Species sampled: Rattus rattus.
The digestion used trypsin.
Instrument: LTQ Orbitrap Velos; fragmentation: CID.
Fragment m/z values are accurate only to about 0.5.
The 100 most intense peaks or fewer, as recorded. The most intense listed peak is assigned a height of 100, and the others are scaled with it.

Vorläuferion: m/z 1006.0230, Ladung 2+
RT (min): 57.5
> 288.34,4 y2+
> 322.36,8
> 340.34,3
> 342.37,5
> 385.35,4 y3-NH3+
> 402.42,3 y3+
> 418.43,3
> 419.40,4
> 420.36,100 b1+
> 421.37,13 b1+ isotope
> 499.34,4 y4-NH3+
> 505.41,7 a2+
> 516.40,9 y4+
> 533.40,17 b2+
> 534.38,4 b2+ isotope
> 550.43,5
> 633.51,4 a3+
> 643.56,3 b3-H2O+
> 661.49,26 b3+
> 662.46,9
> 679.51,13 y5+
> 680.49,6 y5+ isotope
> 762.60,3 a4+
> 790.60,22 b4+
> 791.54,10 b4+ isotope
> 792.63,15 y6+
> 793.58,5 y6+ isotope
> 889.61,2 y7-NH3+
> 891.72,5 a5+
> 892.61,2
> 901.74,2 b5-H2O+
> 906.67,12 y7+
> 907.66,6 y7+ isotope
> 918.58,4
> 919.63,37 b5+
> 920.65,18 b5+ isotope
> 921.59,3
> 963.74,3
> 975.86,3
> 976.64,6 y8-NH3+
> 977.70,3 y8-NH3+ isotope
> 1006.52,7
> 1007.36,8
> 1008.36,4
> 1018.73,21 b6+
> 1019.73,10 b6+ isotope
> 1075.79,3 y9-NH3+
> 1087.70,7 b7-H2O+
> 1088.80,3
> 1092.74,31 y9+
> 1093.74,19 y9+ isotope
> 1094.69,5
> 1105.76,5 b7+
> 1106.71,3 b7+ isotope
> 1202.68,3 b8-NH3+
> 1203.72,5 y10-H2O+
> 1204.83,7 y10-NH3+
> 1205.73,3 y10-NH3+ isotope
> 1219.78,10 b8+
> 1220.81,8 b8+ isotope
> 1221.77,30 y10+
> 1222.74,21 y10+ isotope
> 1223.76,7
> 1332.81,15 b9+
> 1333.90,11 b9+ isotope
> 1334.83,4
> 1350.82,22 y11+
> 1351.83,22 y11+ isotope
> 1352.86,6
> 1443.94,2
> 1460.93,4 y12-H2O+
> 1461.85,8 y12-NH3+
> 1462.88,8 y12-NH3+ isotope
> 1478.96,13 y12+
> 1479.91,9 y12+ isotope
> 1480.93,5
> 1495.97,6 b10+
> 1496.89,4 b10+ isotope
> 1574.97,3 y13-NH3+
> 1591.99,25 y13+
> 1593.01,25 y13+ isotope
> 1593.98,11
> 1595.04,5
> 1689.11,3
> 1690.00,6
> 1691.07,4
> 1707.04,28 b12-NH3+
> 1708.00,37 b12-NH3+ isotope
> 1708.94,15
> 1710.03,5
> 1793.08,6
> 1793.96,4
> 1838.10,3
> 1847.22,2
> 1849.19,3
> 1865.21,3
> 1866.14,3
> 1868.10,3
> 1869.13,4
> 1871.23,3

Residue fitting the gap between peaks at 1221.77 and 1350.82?
The spacing of 129.05 matches glutamate (E), whose residue mass is 129.04.

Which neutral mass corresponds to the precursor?
Neutral mass: 2010.031 Da; formula: (m/z − 1.00728) × 2.

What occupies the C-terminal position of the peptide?
R, that is, arginine.

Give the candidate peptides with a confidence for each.
1) (itraq8)-DLQEEVSNLYNNIR (0.99)

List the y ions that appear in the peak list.
y2, y3, y4, y5, y6, y7, y9, y10, y11, y12 and y13.

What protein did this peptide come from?
E3 UFM1-protein ligase 1 (Ufl1, B2GV24, Rattus norvegicus), residues 538 to 551 (not unique: other genes encoding it, 1).

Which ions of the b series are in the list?
b1, b2, b3, b4, b5, b6, b7, b8, b9 and b10.